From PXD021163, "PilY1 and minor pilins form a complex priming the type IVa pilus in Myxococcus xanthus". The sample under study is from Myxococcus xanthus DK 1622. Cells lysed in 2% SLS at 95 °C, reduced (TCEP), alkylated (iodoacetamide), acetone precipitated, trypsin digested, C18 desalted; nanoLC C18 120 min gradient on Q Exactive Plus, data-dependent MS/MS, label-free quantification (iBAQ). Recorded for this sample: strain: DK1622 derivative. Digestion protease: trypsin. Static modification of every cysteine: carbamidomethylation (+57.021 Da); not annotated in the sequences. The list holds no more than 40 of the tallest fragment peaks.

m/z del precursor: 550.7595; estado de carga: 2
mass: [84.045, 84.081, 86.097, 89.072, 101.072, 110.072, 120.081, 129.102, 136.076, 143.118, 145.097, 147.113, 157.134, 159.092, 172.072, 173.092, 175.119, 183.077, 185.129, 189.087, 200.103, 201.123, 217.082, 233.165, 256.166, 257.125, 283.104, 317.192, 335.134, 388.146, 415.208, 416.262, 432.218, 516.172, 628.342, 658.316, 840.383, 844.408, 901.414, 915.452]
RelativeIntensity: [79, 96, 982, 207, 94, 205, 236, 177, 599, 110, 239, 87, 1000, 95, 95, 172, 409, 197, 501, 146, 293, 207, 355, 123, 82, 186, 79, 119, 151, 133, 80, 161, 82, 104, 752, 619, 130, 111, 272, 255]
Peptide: AQGWPEDAAR
Match confidence: 0.99
Close rivals: -
Mods: none; Chemical formula: C47H69N15O16; Calculated mass: 1099.5047 Da; Error: -0.2 ppm; Bond coverage: 6 of 9; Species: Myxococcus xanthus; Precursor neutral mass: 1099.504 Da; Order not shown by the fragments: A1-Q2, P5-E6
Explained peaks: immonium E-18 = 84.045; immonium Q = 101.072; immonium W = 159.092; y1 = 175.119; b2-17 = 183.077; b2 = 200.103; b3 = 257.125; y3 = 317.192; y4 = 432.218; y6 = 658.316; y8 = 901.414
Likely also present: AIATDPDLQR (2+, m/z 550.29): b2 = 185.129; b3 = 256.166; y3 = 416.262; y5 = 628.342; y8 = 915.452